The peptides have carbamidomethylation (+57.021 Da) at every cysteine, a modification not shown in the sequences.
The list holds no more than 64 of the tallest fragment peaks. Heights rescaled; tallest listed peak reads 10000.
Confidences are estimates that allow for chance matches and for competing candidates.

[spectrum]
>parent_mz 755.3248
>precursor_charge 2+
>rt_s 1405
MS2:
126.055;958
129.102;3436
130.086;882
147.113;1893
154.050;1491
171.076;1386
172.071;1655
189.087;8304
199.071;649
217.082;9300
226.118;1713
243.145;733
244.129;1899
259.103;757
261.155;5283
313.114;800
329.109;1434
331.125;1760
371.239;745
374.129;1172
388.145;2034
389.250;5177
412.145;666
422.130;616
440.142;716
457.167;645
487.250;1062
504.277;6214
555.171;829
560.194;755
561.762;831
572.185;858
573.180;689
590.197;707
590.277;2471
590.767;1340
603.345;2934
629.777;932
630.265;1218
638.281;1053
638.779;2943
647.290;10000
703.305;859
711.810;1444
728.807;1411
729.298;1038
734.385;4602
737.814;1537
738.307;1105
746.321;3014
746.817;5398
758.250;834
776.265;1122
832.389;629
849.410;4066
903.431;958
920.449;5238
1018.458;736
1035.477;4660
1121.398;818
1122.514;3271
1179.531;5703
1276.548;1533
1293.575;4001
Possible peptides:
- SENGSDADMVDKNK (99%)
Modified residues: none
Chemical formula: C58H96N18O27S
Precursor error: -4.1 ppm
Explained intensity: 83%
From protein: Zinc finger matrin-type protein 4 (ZMAT4, Q9H898)
Residues: 62-75
Protein's organism: Homo sapiens
Precursor neutral mass: 1508.635 Da
Residues the ladder does not order: none
Fragment ions:
y_1-H2O 129.102
y_1-NH3 130.086
y_1 147.113
int NG 172.071
a_2 189.087
b_2-H2O 199.071
b_2 217.082
y_2-H2O 243.145
y_2-NH3 244.129
int NGS 259.103
y_2 261.155
b_3-H2O 313.114
b_3 331.125
y_3-H2O 371.239
int NGSD 374.129
b_4 388.145
y_3 389.250
b_5-H2O 457.167
y_4-NH3 487.250
y_4 504.277
y_10++ 561.762
b_6-NH3 573.180
y_5 603.345
y_12-H2O++ 638.281
y_12-NH3++ 638.779
y_12++ 647.290
y_13++ 711.810
y_6 734.385
prec-H2O++ 746.321
prec-NH3++ 746.817
b_8 776.265
y_7-NH3 832.389
y_7 849.410
y_8-NH3 903.431
y_8 920.449
y_9-NH3 1018.458
y_9 1035.477
b_11 1121.398
y_10 1122.514
y_11 1179.531
y_12-NH3 1276.548
y_12 1293.575

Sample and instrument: In terms of species, the sample is from Homo sapiens. Proteolysis: trypsin. Tandem mass spectra were obtained by HCD.